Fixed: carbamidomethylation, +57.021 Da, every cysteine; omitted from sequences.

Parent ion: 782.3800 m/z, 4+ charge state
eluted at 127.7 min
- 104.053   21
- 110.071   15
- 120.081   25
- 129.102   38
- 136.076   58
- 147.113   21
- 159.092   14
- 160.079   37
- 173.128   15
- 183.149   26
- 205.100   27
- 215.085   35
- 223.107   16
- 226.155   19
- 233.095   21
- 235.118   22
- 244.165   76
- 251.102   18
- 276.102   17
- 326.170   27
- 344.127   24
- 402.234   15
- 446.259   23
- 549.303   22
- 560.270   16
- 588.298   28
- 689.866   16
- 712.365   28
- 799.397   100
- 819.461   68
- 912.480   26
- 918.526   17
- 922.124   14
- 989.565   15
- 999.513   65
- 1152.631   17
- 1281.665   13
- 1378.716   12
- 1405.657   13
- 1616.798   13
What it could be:
* M[+15.9949]SEPHWAHLDYKPIDYQSISYFSAPK (65%)
* MSEPHW[+15.9949]AHLDYKPIDYQSISYFSAPK (10%)
* anything else (25%)
Positional isomers that this scan does not fully resolve.
Neutral mass: 3125.491 Da
Peak labels (best match):
799.397,y7
244.165,y2
999.513,y9
136.076,Y immonium
129.102,y1-H2O
712.365,y6
326.170,PID internal
912.480,y8
120.081,F immonium
549.303,y5
235.118,PH internal
104.053,M immonium
147.113,y1
226.155,y2-H2O
251.102,SY internal
223.107,SY-CO internal
110.071,H immonium
402.234,y4
159.092,W immonium
1405.657,y12

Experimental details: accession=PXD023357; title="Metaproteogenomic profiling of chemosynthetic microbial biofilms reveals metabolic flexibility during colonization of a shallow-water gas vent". Sample conditions: organism: microbial mat metagenome (Epsilon- and Gammaproteobacteria); material: filamentous microbial biofilm; setting: shallow-water marine gas vent, about 3 m depth; extract: total protein, Laemmli buffer and urea, in-gel trypsin digest; method: label-free nanoLC-MS/MS, C18, Q Exactive HF, data-dependent acquisition. The protein sample was treated with trypsin for digestion.